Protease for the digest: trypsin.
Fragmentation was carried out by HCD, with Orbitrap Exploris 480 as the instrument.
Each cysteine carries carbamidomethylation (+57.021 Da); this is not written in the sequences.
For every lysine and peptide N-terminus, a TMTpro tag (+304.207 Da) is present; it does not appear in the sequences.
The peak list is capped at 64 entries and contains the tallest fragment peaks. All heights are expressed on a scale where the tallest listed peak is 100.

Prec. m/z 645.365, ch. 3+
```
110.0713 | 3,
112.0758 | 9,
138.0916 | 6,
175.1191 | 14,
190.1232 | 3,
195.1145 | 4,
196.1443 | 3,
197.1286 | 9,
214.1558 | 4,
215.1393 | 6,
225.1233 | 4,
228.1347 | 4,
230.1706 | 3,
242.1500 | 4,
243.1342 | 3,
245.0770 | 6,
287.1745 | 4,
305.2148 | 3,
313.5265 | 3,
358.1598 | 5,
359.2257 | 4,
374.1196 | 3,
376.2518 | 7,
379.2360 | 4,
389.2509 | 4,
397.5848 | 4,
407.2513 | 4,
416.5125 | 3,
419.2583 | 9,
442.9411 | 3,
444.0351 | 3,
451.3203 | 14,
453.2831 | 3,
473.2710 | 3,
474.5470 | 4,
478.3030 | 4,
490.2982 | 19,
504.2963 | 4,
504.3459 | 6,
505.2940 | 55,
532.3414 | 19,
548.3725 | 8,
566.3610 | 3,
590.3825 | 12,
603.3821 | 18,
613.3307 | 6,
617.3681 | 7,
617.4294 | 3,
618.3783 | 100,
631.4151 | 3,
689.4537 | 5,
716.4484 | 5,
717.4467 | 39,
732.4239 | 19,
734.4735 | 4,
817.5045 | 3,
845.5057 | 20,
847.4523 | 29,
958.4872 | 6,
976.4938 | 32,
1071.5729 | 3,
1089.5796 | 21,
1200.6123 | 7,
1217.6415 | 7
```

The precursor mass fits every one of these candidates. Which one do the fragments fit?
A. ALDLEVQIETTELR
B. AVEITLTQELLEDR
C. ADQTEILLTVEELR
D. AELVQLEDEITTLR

D.

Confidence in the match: 99%
Ions assigned: {"b3+": 618.3783, "b2+": 505.2940, "b4+": 717.4467, "y8+": 976.4938, "y7+": 847.4523, "y9+": 1089.5796, "b5+": 845.5057, "y6+": 732.4239, "y4+": 490.2982, "y5+": 603.3821, "y1+": 175.1191, "a3+": 590.3825, "internal-IT-H2O": 197.1286, "y10-NH3+": 1200.6123, "y10+": 1217.6415, "b1+": 376.2518, "y8-H2O+": 958.4872, "internal-ED": 245.0770, "internal-IT": 215.1393, "a4+": 689.4537, "internal-LED": 358.1598, "internal-VQ": 228.1347, "y3+": 389.2509, "internal-QL": 242.1500, "internal-QL-CO": 214.1558, "internal-EL-H2O": 225.1233, "internal-EDE": 374.1196, "internal-EL": 243.1342, "y9-H2O+": 1071.5729, "y4-NH3+": 473.2710, "cleaved tag": 305.2148}